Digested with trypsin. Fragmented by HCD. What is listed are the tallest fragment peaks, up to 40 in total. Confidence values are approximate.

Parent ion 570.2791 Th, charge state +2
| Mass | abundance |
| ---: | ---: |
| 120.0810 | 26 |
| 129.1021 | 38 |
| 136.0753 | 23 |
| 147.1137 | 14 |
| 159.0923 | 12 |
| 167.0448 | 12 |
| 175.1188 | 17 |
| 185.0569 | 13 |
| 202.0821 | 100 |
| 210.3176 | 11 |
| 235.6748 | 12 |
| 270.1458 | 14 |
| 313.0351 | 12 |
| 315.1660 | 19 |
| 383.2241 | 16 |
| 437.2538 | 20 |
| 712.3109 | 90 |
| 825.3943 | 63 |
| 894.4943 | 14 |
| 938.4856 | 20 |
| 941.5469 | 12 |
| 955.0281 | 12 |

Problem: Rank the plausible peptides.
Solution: SNLIC(cam)DYVR
Reliability: 99%
Close rivals: none close

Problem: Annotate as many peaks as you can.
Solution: 175.12 = y1, 437.25 = y3, 712.31 = y5, 825.39 = y6, 938.49 = y7, 202.08 = b2, 315.17 = b3, 185.06 = b2-NH3, 136.08 = immonium Y

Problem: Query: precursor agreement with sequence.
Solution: The calculated m/z comes out at 570.2793, for an error of -0.4 ppm.

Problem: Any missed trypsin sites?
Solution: No, none.

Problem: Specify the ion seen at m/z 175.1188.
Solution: The signal at m/z 175.1188 corresponds to y1, namely the last residue (R), charge 1+.